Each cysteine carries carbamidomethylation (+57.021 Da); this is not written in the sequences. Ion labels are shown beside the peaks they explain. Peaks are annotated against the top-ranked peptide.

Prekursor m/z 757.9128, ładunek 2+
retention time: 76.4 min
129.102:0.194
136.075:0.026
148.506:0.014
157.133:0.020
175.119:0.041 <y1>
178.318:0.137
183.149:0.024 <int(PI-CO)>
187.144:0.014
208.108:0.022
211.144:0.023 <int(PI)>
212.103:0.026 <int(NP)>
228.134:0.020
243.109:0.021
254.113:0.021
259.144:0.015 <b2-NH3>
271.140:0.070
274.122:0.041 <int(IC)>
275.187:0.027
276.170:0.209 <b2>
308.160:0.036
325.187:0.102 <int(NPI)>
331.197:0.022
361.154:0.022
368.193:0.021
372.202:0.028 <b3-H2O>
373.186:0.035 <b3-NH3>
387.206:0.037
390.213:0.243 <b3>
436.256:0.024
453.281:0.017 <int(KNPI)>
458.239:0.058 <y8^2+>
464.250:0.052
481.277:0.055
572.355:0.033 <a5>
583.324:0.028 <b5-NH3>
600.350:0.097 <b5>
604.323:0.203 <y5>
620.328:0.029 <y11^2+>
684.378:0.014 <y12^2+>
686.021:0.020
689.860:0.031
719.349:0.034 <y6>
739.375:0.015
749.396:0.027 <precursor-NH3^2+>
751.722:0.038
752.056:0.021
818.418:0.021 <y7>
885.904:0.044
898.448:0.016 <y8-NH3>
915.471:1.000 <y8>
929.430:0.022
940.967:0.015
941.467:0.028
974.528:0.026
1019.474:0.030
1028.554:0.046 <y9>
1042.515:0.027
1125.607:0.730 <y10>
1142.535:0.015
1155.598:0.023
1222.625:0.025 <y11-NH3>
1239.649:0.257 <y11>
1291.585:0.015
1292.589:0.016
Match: FKNPIPVDGICVR
Confidence: 99%
Other contenders: n/a
Formula: C68H111N19O18S | Matched intensity: 73% | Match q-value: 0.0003 | Observed mass: 1513.811 Da | Order not fixed by the main ion series: G9-V12

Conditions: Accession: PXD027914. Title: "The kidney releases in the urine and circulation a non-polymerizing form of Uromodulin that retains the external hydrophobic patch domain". Experimental condition: organism: Homo sapiens; method: Orbitrap Fusion Lumos, trypsin digest, EThcD. Proteins were subjected to digestion with trypsin. For these spectra the fragmentation method was HCD.